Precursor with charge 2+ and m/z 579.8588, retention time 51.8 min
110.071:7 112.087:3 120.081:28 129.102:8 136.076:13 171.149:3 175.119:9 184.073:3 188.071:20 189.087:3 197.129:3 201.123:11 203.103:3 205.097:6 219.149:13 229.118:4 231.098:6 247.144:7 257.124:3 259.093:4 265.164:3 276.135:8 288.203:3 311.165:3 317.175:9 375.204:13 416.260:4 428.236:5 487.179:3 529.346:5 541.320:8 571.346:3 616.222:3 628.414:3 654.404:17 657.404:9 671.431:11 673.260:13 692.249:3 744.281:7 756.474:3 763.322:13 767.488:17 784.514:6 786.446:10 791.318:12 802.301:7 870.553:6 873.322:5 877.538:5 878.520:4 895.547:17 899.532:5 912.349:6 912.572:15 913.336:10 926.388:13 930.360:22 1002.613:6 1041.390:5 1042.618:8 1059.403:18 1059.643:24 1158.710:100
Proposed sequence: VFQILIRNR
Probability: 0.99
Modified residues: none
Formula: C53H91N17O12
Share of listed intensity explained: 50%
Cleavages seen: 6 of 8
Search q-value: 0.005
Residues the ladder does not order: L5-R7
Explained peaks:
175.119: y1+
671.431: y5+
784.514: y6+
912.572: y7+
1059.643: y8+
247.144: b2+
375.204: b3+
870.553: b7+
428.236: y3-NH3+
541.320: y4-NH3+
654.404: y5-NH3+
767.488: y6-NH3+
895.547: y7-NH3+
1042.618: y8-NH3+
219.149: a2+
571.346: precursor-NH3++
1158.710: precursor+
112.087: R-NH3 immonium
120.081: F immonium

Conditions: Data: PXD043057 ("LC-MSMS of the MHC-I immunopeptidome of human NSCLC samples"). The material is from Homo sapiens. Conditions of this sample: material: lung tumor tissue; clinical group: non-small cell lung carcinoma; extract: MHC class I immunoprecipitation (W6/32), eluted peptides. Note that the peptides were measured with no protease digestion. Instrument for these spectra: orbitrap.